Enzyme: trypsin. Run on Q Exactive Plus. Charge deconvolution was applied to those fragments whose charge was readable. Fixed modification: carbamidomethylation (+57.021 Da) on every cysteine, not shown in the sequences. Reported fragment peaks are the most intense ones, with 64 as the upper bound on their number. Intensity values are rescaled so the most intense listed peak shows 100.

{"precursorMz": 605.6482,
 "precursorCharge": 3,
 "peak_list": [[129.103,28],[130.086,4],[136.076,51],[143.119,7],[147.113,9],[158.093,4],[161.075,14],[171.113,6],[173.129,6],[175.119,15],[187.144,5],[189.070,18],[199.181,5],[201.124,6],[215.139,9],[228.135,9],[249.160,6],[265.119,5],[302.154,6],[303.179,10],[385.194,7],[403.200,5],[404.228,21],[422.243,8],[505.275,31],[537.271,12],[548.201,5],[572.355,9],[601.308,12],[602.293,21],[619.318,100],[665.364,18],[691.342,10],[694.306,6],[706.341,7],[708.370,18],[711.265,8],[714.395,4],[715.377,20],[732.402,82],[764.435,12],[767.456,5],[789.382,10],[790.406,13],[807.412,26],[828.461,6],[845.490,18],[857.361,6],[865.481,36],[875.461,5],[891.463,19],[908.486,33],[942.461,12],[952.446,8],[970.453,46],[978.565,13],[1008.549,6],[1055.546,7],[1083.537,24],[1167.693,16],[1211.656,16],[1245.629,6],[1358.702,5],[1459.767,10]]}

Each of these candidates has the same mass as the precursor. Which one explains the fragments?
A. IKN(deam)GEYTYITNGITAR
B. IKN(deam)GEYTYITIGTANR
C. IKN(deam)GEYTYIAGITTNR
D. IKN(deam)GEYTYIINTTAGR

Candidate D, IKN(deam)GEYTYIINTTAGR. Count the b and y ions that match: 8 for A, 8 for B, 8 for C and 11 for D.

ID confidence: 90%
Marked peaks: 136.076: Imm-Y, 158.093: y1-NH3, 175.119: y1, 228.135: int. IN, 265.119: int. YT, 303.179: y3, 404.228: y4, 505.275: y5, 601.308: y6-H2O, 602.293: y6-NH3, 619.318: y6, 706.341: b6, 714.395: y7-H2O, 715.377: y7-NH3, 732.402: y7, 789.382: b7-H2O, 828.461: y8-NH3, 845.490: y8, 942.461: a8, 952.446: b8-H2O, 970.453: b8, 1008.549: y9, 1055.546: a9, 1083.537: b9